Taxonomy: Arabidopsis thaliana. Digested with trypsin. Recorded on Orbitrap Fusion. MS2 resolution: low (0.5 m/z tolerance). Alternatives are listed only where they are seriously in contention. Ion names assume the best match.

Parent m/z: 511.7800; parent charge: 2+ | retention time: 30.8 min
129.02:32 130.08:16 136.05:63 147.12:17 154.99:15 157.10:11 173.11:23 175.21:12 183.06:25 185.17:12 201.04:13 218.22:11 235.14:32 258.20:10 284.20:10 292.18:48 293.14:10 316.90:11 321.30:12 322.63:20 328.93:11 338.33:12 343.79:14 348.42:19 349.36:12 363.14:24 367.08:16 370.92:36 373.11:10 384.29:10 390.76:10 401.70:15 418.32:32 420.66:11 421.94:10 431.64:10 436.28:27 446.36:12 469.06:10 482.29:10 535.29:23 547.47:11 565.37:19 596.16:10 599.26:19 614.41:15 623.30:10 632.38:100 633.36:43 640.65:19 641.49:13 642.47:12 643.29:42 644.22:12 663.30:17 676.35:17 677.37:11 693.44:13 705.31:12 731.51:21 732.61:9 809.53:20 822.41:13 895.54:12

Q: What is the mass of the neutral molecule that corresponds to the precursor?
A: The calculation (m/z − 1.00728) × 2 returns 1021.545 Da.

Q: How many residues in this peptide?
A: It has 10 residues.

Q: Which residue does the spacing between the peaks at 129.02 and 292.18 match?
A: The spacing comes out at 163.16. That corresponds to tyrosine (Y), residue mass 163.06.

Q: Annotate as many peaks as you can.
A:
147.12  y1
436.28  y4
535.29  y5
632.38  y6
316.90  y6(2+)
731.51  y7
129.02  b2
292.18  b3
614.41  y6-H2O
373.11  b4-H2O
363.14  a4
136.05  imm(Y)
633.36  y6 isotope
732.61  y7 isotope

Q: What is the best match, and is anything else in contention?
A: AGYVPVSTTK (confidence 99%)

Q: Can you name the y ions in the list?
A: y1, y4, y5, y6 and y7.

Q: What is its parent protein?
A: FAD/NAD(P)-binding oxidoreductase family protein (CTF2A, Q9ZQN9), residues 245 to 254 (not unique: other genes encoding it, 1).